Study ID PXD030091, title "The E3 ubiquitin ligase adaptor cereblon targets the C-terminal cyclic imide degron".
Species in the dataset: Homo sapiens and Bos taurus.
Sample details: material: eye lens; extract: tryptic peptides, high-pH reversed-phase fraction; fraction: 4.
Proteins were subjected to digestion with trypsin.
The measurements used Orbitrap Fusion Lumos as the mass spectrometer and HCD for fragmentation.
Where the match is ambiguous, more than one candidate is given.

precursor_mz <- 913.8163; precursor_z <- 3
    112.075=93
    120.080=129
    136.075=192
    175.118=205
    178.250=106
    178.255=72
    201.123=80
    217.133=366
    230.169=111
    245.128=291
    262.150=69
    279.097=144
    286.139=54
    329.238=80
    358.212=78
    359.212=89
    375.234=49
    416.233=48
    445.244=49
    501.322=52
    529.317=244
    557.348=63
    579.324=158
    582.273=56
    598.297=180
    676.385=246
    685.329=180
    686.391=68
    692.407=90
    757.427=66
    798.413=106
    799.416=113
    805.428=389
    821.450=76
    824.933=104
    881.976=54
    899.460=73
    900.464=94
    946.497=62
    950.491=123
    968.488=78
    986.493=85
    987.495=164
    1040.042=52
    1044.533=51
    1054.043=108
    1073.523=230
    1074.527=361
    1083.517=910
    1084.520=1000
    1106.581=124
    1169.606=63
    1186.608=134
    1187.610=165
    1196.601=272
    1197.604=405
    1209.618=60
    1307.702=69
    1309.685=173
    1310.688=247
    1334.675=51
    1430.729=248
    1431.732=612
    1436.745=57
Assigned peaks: {"y1": 175.118, "y4": 598.297, "y5": 685.329, "y6": 798.413, "y7": 899.460, "y8": 986.493, "y9": 1073.523, "y10": 1186.608, "y12": 1430.729, "b1": 359.212, "b2": 416.233, "b3": 529.317, "b4": 676.385, "b5": 805.428, "b6": 968.488, "b7": 1083.517, "b8": 1196.601, "b9": 1309.685, "a3": 501.322, "internal-LS": 201.123, "internal-PF-CO": 217.133, "internal-PF": 245.128, "internal-YD": 279.097, "internal-LPF": 358.212, "internal-PFLS": 445.244, "immonium F": 120.080, "immonium Y": 136.075, "whole tag": 230.169, "b7 M+1": 1084.520, "y10 M+1": 1187.610, "b9 M+1": 1310.688}
Best hit: (tmt)-EGLFEYDLLPFLSSTISPYYR (0.90)
Formula: C128[13C]4H192N25[15N]O37
Bond coverage: 17 of 20
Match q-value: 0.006
Cleavage: one end was not made by the enzyme